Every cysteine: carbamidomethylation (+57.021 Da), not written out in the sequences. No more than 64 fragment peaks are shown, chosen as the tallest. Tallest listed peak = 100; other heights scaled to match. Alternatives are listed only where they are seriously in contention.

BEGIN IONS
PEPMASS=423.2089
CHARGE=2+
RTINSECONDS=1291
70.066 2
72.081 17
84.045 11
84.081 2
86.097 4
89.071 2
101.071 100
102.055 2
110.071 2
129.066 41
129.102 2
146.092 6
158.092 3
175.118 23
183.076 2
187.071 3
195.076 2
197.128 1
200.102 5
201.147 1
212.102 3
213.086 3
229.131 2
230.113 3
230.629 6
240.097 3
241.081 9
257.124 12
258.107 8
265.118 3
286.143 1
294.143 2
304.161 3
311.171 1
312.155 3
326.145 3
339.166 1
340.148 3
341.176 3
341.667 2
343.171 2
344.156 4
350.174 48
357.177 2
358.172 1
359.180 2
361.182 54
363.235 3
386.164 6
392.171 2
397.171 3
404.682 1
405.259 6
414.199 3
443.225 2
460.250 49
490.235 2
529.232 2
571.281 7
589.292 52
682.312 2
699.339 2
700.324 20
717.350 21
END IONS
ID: GAQEVGER
Reliability: 0.99
PTMs: none; Elemental formula: C33H56N12O14; Monoisotopic mass: 844.4039 Da; Precursor error: -0.8 ppm; Intensity explained: 87%; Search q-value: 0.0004; Organism: Homo sapiens; Order not fixed by the main ion series: G1-A2
Assignments: 72.081 (immonium V) | 84.045 (immonium E-H2O) | 101.071 (a2) | 102.055 (immonium E) | 129.066 (b2) | 158.092 (y1-NH3) | 175.118 (y1) | 187.071 (int(GE)) | 200.102 (int(AQ)) | 229.131 (a3) | 230.113 (int(QE-CO)) | 230.629 (y4(2+)) | 240.097 (b3-NH3) | 257.124 (b3) | 258.107 (int(QE)) | 286.143 (y5-H2O(2+)) | 304.161 (y2) | 339.166 (int(QEV-H2O)) | 343.171 (y3-H2O) | 344.156 (y3-NH3) | 350.174 (y6-H2O(2+)) | 357.177 (int(QEV)) | 358.172 (a4) | 359.180 (y6(2+)) | 361.182 (y3) | 386.164 (b4) | 414.199 (p-H2O(2+)) | 443.225 (y4-NH3) | 460.250 (y4) | 571.281 (y5-H2O) | 589.292 (y5) | 699.339 (y6-H2O) | 700.324 (y6-NH3) | 717.350 (y6)

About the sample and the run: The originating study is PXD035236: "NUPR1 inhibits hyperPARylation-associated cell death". Sample: Homo sapiens. Conditions of this sample: strain: MiaPaCa-2; material: cell lysate immunoprecipitate; genotype: Flag-NUPR1 overexpression; treatment: glucose starvation; time: 24 h; extract: anti-Flag immunoprecipitation. Cleavage enzyme: trypsin. Which instrument and fragmentation? Q Exactive Plus and HCD.